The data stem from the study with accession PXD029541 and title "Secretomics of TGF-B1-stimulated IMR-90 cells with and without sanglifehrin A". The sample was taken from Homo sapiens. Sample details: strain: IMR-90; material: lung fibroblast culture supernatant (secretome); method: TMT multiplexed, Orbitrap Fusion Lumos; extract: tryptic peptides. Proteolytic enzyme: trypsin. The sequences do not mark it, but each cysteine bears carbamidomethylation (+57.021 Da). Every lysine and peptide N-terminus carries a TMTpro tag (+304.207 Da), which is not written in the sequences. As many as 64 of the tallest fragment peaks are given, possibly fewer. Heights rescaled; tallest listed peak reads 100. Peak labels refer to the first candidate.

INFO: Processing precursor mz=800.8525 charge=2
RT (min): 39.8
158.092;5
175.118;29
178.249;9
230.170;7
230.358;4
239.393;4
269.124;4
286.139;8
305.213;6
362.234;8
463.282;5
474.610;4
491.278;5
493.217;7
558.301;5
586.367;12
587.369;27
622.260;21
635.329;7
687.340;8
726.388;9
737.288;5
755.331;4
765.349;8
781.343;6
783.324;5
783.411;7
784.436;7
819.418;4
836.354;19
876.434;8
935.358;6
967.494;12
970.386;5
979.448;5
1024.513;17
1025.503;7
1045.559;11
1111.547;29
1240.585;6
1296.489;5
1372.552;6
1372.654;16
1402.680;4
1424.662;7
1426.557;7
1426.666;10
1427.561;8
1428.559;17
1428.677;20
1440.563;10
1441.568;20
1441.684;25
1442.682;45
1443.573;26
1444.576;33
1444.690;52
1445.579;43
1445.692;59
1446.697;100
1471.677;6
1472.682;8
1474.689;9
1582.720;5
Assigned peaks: 158.092 = y1-NH3; 175.118 = y1; 305.213 = cleaved tag; 362.234 = b1; 493.217 = y4; 622.260 = y5; 737.288 = y6; 765.349 = b4; 836.354 = y7; 979.448 = b6
Candidate sequences: {"GCQDVDECASR": "fairly confident, 90%"}
Mods: only the fixed ones
Chemical formula: C55[13C]7H102N18[15N]2O25S2
Calculated mass: 1599.6942 Da
Error: -2.3 ppm
Share of listed intensity explained: 12%
Backbone bonds with an ion: 6 of 10
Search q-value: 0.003
Stretches of unproven order: C2-D4, C8-S10
Probably mixed in: GESGPSGPAGPTGAR, 2+, precursor 801.41. Ions: 491.278 = b2; 558.301 = y6; 635.329 = b4; 726.388 = y8; 783.411 = y9; 819.418 = b6; 876.434 = b7; 967.494 = y11; 1024.513 = y12; 1111.547 = y13; 1240.585 = y14